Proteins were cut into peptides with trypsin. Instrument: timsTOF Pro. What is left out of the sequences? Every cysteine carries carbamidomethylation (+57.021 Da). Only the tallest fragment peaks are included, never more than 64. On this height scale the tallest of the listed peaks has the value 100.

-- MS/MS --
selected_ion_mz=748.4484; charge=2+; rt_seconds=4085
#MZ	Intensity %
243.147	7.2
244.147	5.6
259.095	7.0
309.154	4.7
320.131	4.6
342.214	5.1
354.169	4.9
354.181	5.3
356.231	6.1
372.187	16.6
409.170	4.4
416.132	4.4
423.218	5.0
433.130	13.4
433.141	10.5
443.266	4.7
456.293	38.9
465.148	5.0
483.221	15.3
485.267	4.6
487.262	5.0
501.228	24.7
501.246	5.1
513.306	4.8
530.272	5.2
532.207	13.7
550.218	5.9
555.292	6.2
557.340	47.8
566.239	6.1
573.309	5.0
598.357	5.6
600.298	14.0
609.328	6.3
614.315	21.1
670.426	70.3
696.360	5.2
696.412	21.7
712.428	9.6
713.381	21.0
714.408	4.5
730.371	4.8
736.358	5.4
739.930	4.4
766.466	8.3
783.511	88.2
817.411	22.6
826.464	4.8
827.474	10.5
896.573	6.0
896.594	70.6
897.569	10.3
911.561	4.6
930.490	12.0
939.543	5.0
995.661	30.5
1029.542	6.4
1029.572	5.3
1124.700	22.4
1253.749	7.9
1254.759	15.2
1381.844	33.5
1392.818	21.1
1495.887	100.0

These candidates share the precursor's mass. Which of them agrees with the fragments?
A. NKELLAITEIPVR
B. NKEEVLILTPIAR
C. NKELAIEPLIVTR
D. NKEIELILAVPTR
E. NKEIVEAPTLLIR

Option: B; peptide: NKEEVLILTPIAR. Counting the matched b and y ions gives 8 for A, 16 for B, 6 for C, 7 for D and 8 for E.

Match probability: 99%
Fragment assignments: b2 243.147, y3-NH3 342.214, b3-H2O 354.181, b3 372.187, y4 456.293, b4-H2O 483.221, b4 501.228, y5 557.340, b5 600.298, y6 670.426, b6-NH3 696.360, b6 713.381, precursor-NH3^2 739.930, y7 783.511, b7 826.464, y8 896.594, a8 911.561, b8 939.543, y9 995.661, y10 1124.700, y11 1253.749, y12 1381.844, precursor 1495.887